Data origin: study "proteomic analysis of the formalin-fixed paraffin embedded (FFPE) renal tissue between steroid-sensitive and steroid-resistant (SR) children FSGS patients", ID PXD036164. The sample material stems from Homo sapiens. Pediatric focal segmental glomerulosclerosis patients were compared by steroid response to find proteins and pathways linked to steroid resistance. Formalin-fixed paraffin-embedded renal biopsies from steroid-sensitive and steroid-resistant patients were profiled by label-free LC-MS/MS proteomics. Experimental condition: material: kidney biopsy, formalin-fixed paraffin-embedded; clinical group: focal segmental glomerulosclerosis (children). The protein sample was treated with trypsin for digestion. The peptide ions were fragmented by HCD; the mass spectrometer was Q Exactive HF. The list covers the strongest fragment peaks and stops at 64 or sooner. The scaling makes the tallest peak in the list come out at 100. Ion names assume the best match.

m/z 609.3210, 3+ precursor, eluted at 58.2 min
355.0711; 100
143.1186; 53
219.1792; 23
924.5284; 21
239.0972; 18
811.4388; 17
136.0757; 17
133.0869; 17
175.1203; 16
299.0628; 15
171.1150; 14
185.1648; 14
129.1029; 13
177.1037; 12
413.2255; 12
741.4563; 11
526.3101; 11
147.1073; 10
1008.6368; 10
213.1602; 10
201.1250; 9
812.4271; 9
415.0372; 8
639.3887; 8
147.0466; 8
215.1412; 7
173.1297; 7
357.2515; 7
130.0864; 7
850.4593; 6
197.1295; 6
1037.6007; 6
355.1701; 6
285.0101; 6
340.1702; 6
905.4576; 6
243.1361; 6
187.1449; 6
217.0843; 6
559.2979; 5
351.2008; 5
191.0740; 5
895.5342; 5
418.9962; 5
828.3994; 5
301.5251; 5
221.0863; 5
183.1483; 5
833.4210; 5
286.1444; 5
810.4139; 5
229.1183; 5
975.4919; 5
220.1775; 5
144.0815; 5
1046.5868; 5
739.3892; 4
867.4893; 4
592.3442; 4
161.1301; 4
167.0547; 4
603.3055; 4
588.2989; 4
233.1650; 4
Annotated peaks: 175.1203: y1 +R | 413.2255: y3 +TH | 526.3101: y4 +I | 639.3887: y5 +I | 811.4388: y6 +D[Carbamidomethyl] | 924.5284: y7 +I | 1037.6007: y8 +I | 828.3994: y14^2 | 171.1150: b2 +GL | 143.1186: a2 | 603.3055: p-H2O^3
Proposed sequence: GLGTDEDTIID[Carbamidomethyl]IITHR
P(correct): 90%
Formula: C77H128N22O29 | Mass error: +10.6 ppm | Matched intensity: 25% | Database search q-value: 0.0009 | Protein: Annexin A6 (ANXA6, P08133) | Stretches of unproven order: G1-L2, G3-T8, T14-H15